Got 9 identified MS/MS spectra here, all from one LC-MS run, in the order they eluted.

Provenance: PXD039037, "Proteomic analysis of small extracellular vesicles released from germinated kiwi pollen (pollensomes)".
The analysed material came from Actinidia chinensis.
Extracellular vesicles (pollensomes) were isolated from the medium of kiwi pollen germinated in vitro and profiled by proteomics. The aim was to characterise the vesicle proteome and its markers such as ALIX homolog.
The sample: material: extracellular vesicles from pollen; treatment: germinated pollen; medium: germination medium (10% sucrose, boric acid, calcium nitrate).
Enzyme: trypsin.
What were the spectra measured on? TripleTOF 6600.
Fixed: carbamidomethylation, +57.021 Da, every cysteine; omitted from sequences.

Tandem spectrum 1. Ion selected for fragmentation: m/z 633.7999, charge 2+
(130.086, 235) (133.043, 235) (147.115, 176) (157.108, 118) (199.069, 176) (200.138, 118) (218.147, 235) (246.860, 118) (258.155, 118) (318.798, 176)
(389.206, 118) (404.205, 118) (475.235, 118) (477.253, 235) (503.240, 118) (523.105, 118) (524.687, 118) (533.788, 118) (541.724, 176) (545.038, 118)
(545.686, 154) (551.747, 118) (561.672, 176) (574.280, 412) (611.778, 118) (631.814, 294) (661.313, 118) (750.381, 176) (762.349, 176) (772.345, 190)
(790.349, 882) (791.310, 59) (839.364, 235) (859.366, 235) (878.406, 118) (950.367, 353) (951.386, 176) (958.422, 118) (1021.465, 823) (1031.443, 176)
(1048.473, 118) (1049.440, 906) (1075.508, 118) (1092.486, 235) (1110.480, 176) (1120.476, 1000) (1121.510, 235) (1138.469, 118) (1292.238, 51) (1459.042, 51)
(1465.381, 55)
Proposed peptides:
1. RTMNASECVAK | 0.99
Elemental formula: C49H87N17O18S2; Share of listed intensity explained: 56%; Residues the ladder does not order: none
Annotated peaks:
(130.086, 235)[y1-NH3] (133.043, 235)[C(cam) immonium] (147.115, 176)[y1] (157.108, 118)[?] (199.069, 176)[?] (200.138, 118)[y2-H2O] (218.147, 235)[y2] (246.860, 118)[?] (258.155, 118)[b2] (318.798, 176)[?]
(389.206, 118)[?] (404.205, 118)[?] (475.235, 118)[?] (477.253, 235)[y4] (503.240, 118)[b4] (523.105, 118)[?] (524.687, 118)[?] (533.788, 118)[?] (541.724, 176)[?] (545.038, 118)[?]
(545.686, 154)[?] (551.747, 118)[b10-H2O++] (561.672, 176)[?] (574.280, 412)[b5] (611.778, 118)[?] (631.814, 294)[?] (661.313, 118)[b6] (750.381, 176)[?] (762.349, 176)[a7] (772.345, 190)[b7-H2O]
(790.349, 882)[b7] (791.310, 59)[?] (839.364, 235)[?] (859.366, 235)[?] (878.406, 118)[y8] (950.367, 353)[b8] (951.386, 176)[?] (958.422, 118)[?] (1021.465, 823)[?] (1031.443, 176)[b9-H2O]
(1048.473, 118)[?] (1049.440, 906)[b9] (1075.508, 118)[?] (1092.486, 235)[y10-H2O] (1110.480, 176)[y10] (1120.476, 1000)[b10] (1121.510, 235)[?] (1138.469, 118)[?] (1292.238, 51)[?] (1459.042, 51)[?]
(1465.381, 55)[?]

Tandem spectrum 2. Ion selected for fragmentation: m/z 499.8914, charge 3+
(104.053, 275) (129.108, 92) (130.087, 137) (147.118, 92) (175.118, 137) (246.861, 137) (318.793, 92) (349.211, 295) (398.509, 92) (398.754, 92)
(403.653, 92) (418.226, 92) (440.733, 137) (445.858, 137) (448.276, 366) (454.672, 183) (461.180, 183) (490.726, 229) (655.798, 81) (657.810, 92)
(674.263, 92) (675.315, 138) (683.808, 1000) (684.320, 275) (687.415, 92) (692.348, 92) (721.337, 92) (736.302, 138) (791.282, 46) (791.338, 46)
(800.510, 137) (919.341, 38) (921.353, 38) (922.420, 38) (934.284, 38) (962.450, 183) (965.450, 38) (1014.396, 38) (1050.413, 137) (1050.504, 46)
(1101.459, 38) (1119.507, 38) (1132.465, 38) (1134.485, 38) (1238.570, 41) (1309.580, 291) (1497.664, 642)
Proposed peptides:
1. MGMKEDNDEVTTK | 0.99
Elemental formula: C59H100N16O25S2; Share of listed intensity explained: 51%; Protein's organism: Actinidia chinensis; Residues the ladder does not order: M3-N7, T11-K13
Annotated peaks:
(104.053, 275)[M immonium] (129.108, 92)[?] (130.087, 137)[y1-NH3] (147.118, 92)[?] (175.118, 137)[?] (246.861, 137)[?] (318.793, 92)[?] (349.211, 295)[y3] (398.509, 92)[?] (398.754, 92)[?]
(403.653, 92)[?] (418.226, 92)[?] (440.733, 137)[?] (445.858, 137)[?] (448.276, 366)[y4] (454.672, 183)[?] (461.180, 183)[b8++] (490.726, 229)[?] (655.798, 81)[?] (657.810, 92)[?]
(674.263, 92)[b6-H2O] (675.315, 138)[y6-NH3] (683.808, 1000)[y12++] (684.320, 275)[?] (687.415, 92)[?] (692.348, 92)[y6] (721.337, 92)[?] (736.302, 138)[?] (791.282, 46)[?] (791.338, 46)[?]
(800.510, 137)[?] (919.341, 38)[?] (921.353, 38)[b8] (922.420, 38)[?] (934.284, 38)[?] (962.450, 183)[?] (965.450, 38)[?] (1014.396, 38)[?] (1050.413, 137)[?] (1050.504, 46)[?]
(1101.459, 38)[?] (1119.507, 38)[?] (1132.465, 38)[?] (1134.485, 38)[?] (1238.570, 41)[?] (1309.580, 291)[y11] (1497.664, 642)[prec]

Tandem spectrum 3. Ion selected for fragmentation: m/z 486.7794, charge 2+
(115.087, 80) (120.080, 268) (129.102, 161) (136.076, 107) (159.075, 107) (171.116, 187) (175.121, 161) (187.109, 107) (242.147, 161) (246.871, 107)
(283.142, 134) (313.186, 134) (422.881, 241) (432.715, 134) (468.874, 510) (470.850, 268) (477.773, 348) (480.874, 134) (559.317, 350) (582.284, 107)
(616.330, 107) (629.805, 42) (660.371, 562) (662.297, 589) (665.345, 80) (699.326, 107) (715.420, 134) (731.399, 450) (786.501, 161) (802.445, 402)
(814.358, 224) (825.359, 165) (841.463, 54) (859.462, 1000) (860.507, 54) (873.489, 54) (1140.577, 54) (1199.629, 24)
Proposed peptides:
1. IGAATALEAR | 0.99
Elemental formula: C41H73N13O14; Share of listed intensity explained: 47%; Protein's organism: Actinidia chinensis; Residues the ladder does not order: A6-A9
Annotated peaks:
(115.087, 80)[?] (120.080, 268)[?] (129.102, 161)[?] (136.076, 107)[?] (159.075, 107)[?] (171.116, 187)[b2] (175.121, 161)[y1] (187.109, 107)[?] (242.147, 161)[b3] (246.871, 107)[?]
(283.142, 134)[?] (313.186, 134)[b4] (422.881, 241)[?] (432.715, 134)[?] (468.874, 510)[?] (470.850, 268)[?] (477.773, 348)[prec-H2O++] (480.874, 134)[?] (559.317, 350)[y5] (582.284, 107)[?]
(616.330, 107)[?] (629.805, 42)[?] (660.371, 562)[y6] (662.297, 589)[?] (665.345, 80)[?] (699.326, 107)[?] (715.420, 134)[?] (731.399, 450)[y7] (786.501, 161)[?] (802.445, 402)[y8]
(814.358, 224)[?] (825.359, 165)[?] (841.463, 54)[y9-H2O] (859.462, 1000)[y9] (860.507, 54)[?] (873.489, 54)[?] (1140.577, 54)[?] (1199.629, 24)[?]

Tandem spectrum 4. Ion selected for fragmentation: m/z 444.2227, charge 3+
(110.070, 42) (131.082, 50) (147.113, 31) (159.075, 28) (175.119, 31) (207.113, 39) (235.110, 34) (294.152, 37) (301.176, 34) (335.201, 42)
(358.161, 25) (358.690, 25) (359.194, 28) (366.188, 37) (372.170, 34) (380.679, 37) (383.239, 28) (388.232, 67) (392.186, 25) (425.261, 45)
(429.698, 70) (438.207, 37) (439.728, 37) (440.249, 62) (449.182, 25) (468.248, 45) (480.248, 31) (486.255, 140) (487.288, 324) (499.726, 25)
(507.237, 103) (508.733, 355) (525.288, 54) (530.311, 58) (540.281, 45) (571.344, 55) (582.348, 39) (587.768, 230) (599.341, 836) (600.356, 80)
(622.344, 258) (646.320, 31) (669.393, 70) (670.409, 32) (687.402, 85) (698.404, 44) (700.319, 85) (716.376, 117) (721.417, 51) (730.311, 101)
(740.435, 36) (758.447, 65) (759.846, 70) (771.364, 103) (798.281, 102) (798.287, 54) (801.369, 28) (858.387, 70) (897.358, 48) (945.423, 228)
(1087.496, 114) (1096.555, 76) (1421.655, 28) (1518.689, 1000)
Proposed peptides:
1. SFHGSVDAFHVK | 0.90
Elemental formula: C61H87N17O17; Share of listed intensity explained: 11%; Protein's organism: Actinidia chinensis; Residues the ladder does not order: S1-F2, G4-V6, H10-V11
Annotated peaks:
(110.070, 42)[H immonium] (131.082, 50)[?] (147.113, 31)[y1] (159.075, 28)[?] (175.119, 31)[?] (207.113, 39)[a2] (235.110, 34)[b2] (294.152, 37)[?] (301.176, 34)[y5++] (335.201, 42)[?]
(358.161, 25)[?] (358.690, 25)[y6++] (359.194, 28)[?] (366.188, 37)[y10+++] (372.170, 34)[b3] (380.679, 37)[?] (383.239, 28)[y3] (388.232, 67)[?] (392.186, 25)[?] (425.261, 45)[?]
(429.698, 70)[?] (438.207, 37)[?] (439.728, 37)[?] (440.249, 62)[?] (449.182, 25)[?] (468.248, 45)[?] (480.248, 31)[y9++] (486.255, 140)[?] (487.288, 324)[?] (499.726, 25)[?]
(507.237, 103)[?] (508.733, 355)[?] (525.288, 54)[?] (530.311, 58)[y4] (540.281, 45)[?] (571.344, 55)[?] (582.348, 39)[?] (587.768, 230)[?] (599.341, 836)[?] (600.356, 80)[?]
(622.344, 258)[?] (646.320, 31)[?] (669.393, 70)[?] (670.409, 32)[?] (687.402, 85)[?] (698.404, 44)[?] (700.319, 85)[?] (716.376, 117)[y6] (721.417, 51)[?] (730.311, 101)[b7]
(740.435, 36)[?] (758.447, 65)[?] (759.846, 70)[?] (771.364, 103)[?] (798.281, 102)[?] (798.287, 54)[?] (801.369, 28)[?] (858.387, 70)[?] (897.358, 48)[?] (945.423, 228)[?]
(1087.496, 114)[?] (1096.555, 76)[y10] (1421.655, 28)[?] (1518.689, 1000)[?]

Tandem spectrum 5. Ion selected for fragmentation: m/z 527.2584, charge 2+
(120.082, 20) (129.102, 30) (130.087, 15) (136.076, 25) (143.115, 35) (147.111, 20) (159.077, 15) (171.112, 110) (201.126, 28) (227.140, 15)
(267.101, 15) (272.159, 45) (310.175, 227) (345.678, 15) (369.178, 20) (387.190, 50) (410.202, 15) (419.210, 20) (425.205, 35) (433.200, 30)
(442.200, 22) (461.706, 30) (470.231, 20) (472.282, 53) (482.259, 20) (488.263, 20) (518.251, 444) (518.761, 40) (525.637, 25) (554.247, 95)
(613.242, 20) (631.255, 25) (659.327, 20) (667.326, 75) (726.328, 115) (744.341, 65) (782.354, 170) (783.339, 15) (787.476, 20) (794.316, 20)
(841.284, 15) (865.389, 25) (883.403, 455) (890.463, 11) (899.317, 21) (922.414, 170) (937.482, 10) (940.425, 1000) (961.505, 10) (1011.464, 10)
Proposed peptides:
1. IGTDIEDYK | 0.99
Elemental formula: C46H72N10O18; Share of listed intensity explained: 86%; Residues the ladder does not order: none
Annotated peaks:
(120.082, 20)[?] (129.102, 30)[y1-H2O] (130.087, 15)[y1-NH3] (136.076, 25)[Y immonium] (143.115, 35)[?] (147.111, 20)[y1] (159.077, 15)[internal GT] (171.112, 110)[b2] (201.126, 28)[?] (227.140, 15)[?]
(267.101, 15)[?] (272.159, 45)[b3] (310.175, 227)[y2] (345.678, 15)[?] (369.178, 20)[b4-H2O] (387.190, 50)[b4] (410.202, 15)[?] (419.210, 20)[?] (425.205, 35)[y3] (433.200, 30)[y7-H2O++]
(442.200, 22)[y7++] (461.706, 30)[y8-H2O++] (470.231, 20)[?] (472.282, 53)[?] (482.259, 20)[b5-H2O] (488.263, 20)[?] (518.251, 444)[prec-H2O++] (518.761, 40)[?] (525.637, 25)[?] (554.247, 95)[y4]
(613.242, 20)[?] (631.255, 25)[?] (659.327, 20)[?] (667.326, 75)[y5] (726.328, 115)[b7-H2O] (744.341, 65)[b7] (782.354, 170)[y6] (783.339, 15)[?] (787.476, 20)[?] (794.316, 20)[?]
(841.284, 15)[?] (865.389, 25)[y7-H2O] (883.403, 455)[y7] (890.463, 11)[?] (899.317, 21)[?] (922.414, 170)[y8-H2O] (937.482, 10)[?] (940.425, 1000)[y8] (961.505, 10)[?] (1011.464, 10)[?]

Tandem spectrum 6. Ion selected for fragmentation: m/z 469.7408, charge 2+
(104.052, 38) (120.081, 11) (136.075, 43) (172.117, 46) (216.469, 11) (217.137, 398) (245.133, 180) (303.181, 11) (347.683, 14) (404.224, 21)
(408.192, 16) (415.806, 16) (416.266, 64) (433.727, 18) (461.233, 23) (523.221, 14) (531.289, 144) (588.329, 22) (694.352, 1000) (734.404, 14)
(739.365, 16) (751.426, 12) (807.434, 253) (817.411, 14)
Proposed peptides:
1. MLYDIQR | 0.99
Elemental formula: C41H67N11O12S; Share of listed intensity explained: 92%; Residues the ladder does not order: Q6-R7
Annotated peaks:
(104.052, 38)[M immonium] (120.081, 11)[?] (136.075, 43)[Y immonium] (172.117, 46)[?] (216.469, 11)[?] (217.137, 398)[a2] (245.133, 180)[b2] (303.181, 11)[y2] (347.683, 14)[y5++] (404.224, 21)[y6++]
(408.192, 16)[b3] (415.806, 16)[?] (416.266, 64)[y3] (433.727, 18)[?] (461.233, 23)[prec-NH3++] (523.221, 14)[b4] (531.289, 144)[y4] (588.329, 22)[?] (694.352, 1000)[y5] (734.404, 14)[?]
(739.365, 16)[?] (751.426, 12)[?] (807.434, 253)[y6] (817.411, 14)[?]

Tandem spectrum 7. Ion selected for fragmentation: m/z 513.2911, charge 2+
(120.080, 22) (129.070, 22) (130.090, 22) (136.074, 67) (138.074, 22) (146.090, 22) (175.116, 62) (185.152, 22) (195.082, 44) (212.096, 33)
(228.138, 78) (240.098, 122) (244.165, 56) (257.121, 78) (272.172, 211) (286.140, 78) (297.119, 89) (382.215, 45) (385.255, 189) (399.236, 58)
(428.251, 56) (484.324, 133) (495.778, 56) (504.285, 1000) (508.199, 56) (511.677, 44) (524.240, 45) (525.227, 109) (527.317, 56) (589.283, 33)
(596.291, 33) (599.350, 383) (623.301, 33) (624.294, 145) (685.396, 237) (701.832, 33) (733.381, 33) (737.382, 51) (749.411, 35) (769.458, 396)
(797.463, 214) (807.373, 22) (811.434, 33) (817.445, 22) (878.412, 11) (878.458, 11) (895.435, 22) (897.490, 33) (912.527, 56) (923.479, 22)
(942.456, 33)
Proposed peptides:
1. QQGLDVIPR | 0.99
Elemental formula: C44H76N14O14; Share of listed intensity explained: 65%; Protein's organism: Actinidia chinensis; Residues the ladder does not order: G3-L4
Annotated peaks:
(120.080, 22)[?] (129.070, 22)[?] (130.090, 22)[?] (136.074, 67)[?] (138.074, 22)[?] (146.090, 22)[?] (175.116, 62)[y1] (185.152, 22)[?] (195.082, 44)[?] (212.096, 33)[?]
(228.138, 78)[?] (240.098, 122)[b2-NH3] (244.165, 56)[?] (257.121, 78)[b2] (272.172, 211)[y2] (286.140, 78)[internal GLD] (297.119, 89)[b3-NH3] (382.215, 45)[?] (385.255, 189)[y3] (399.236, 58)[?]
(428.251, 56)[?] (484.324, 133)[y4] (495.778, 56)[?] (504.285, 1000)[prec-H2O++] (508.199, 56)[?] (511.677, 44)[?] (524.240, 45)[b5-H2O] (525.227, 109)[b5-NH3] (527.317, 56)[?] (589.283, 33)[?]
(596.291, 33)[?] (599.350, 383)[y5] (623.301, 33)[?] (624.294, 145)[b6-NH3] (685.396, 237)[?] (701.832, 33)[?] (733.381, 33)[?] (737.382, 51)[b7-NH3] (749.411, 35)[?] (769.458, 396)[y7]
(797.463, 214)[?] (807.373, 22)[?] (811.434, 33)[?] (817.445, 22)[?] (878.412, 11)[?] (878.458, 11)[?] (895.435, 22)[?] (897.490, 33)[?] (912.527, 56)[?] (923.479, 22)[?]
(942.456, 33)[?]

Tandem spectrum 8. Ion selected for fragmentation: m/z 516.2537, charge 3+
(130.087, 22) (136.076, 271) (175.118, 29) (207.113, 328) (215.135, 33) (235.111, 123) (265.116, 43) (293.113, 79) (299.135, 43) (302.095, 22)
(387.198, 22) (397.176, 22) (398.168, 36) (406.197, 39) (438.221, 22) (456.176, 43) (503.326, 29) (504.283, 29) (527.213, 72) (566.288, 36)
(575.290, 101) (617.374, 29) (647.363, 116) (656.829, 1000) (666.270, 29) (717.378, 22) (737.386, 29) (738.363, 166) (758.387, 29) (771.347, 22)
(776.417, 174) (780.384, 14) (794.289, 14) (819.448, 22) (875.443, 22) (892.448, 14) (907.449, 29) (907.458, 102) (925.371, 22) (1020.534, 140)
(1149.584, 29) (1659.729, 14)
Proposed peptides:
1. AYYEIMEGSDLKK | 0.99
Elemental formula: C69H107N15O23S; Share of listed intensity explained: 85%; Protein's organism: Actinidia chinensis; Residues the ladder does not order: G8-S9, D10-K13
Annotated peaks:
(130.087, 22)[y1-NH3] (136.076, 271)[Y immonium] (175.118, 29)[?] (207.113, 328)[a2] (215.135, 33)[?] (235.111, 123)[b2] (265.116, 43)[?] (293.113, 79)[internal YE] (299.135, 43)[?] (302.095, 22)[?]
(387.198, 22)[?] (397.176, 22)[?] (398.168, 36)[b3] (406.197, 39)[internal YEI] (438.221, 22)[y11+++] (456.176, 43)[internal YYE] (503.326, 29)[y4] (504.283, 29)[?] (527.213, 72)[b4] (566.288, 36)[y10-H2O++]
(575.290, 101)[y10++] (617.374, 29)[?] (647.363, 116)[y6] (656.829, 1000)[y11++] (666.270, 29)[?] (717.378, 22)[?] (737.386, 29)[?] (738.363, 166)[y12++] (758.387, 29)[?] (771.347, 22)[b6]
(776.417, 174)[y7] (780.384, 14)[?] (794.289, 14)[?] (819.448, 22)[?] (875.443, 22)[?] (892.448, 14)[?] (907.449, 29)[?] (907.458, 102)[y8] (925.371, 22)[?] (1020.534, 140)[y9]
(1149.584, 29)[y10] (1659.729, 14)[?]

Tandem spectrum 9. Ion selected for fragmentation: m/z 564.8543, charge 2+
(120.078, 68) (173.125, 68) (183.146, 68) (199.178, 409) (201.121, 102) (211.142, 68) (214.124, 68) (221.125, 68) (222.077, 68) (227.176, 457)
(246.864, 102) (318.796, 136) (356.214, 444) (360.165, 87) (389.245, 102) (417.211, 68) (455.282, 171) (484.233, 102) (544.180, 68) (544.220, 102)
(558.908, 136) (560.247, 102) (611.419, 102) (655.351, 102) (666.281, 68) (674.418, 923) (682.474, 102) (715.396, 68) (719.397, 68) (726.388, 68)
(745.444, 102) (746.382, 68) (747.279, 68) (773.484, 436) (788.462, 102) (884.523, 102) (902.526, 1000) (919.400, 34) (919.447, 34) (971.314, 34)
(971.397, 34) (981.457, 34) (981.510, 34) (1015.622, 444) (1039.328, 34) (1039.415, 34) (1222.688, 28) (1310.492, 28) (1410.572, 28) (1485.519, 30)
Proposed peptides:
1. ILEVPVAFLK | 0.90
Elemental formula: C56H93N11O13; Share of listed intensity explained: 55%; Residues the ladder does not order: P5-K10
Annotated peaks:
(120.078, 68)[F immonium] (173.125, 68)[?] (183.146, 68)[?] (199.178, 409)[a2] (201.121, 102)[?] (211.142, 68)[?] (214.124, 68)[?] (221.125, 68)[?] (222.077, 68)[?] (227.176, 457)[b2]
(246.864, 102)[?] (318.796, 136)[?] (356.214, 444)[b3] (360.165, 87)[?] (389.245, 102)[?] (417.211, 68)[?] (455.282, 171)[b4] (484.233, 102)[?] (544.180, 68)[?] (544.220, 102)[?]
(558.908, 136)[?] (560.247, 102)[?] (611.419, 102)[?] (655.351, 102)[?] (666.281, 68)[?] (674.418, 923)[y6] (682.474, 102)[?] (715.396, 68)[?] (719.397, 68)[?] (726.388, 68)[?]
(745.444, 102)[?] (746.382, 68)[?] (747.279, 68)[?] (773.484, 436)[y7] (788.462, 102)[?] (884.523, 102)[y8-H2O] (902.526, 1000)[y8] (919.400, 34)[?] (919.447, 34)[?] (971.314, 34)[?]
(971.397, 34)[?] (981.457, 34)[?] (981.510, 34)[?] (1015.622, 444)[?] (1039.328, 34)[?] (1039.415, 34)[?] (1222.688, 28)[?] (1310.492, 28)[?] (1410.572, 28)[?] (1485.519, 30)[?]